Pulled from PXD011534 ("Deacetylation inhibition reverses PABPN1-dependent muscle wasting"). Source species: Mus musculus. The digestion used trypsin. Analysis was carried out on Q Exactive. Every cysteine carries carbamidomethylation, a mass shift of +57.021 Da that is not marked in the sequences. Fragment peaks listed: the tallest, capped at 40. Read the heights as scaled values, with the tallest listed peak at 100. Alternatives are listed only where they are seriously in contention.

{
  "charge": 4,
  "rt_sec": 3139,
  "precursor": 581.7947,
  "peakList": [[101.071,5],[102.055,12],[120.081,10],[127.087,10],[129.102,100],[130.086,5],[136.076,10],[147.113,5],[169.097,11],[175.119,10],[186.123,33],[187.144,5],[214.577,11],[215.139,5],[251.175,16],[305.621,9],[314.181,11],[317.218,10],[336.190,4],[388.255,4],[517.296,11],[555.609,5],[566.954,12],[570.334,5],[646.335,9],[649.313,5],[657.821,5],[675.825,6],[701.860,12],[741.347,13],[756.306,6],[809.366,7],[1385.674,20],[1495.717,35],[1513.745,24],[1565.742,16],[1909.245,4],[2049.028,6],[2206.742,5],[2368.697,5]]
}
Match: TKYETDAIQRTEELEEAK[Acetyl]K 0.90
Mods: acetylation on K18 | Elemental formula: C99H162N26O38 | Monoisotopic mass: 2323.1543 Da | Mass error: -2.0 ppm | Backbone bonds with an ion: 8 of 18 | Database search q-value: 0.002 | Neutral mass: 2323.150 Da | Residues whose order the peaks leave open: T1-A7, Q9-E13
Ion assignments: 101.071 [immonium Q], 102.055 [immonium E], 129.102 [y1-18], 130.086 [y1-17], 136.076 [immonium Y], 147.113 [y1], 317.218 [y2], 388.255 [y3], 517.296 [y4], 646.335 [y5], 701.860 [y11^2], 809.366 [b7], 1565.742 [b13]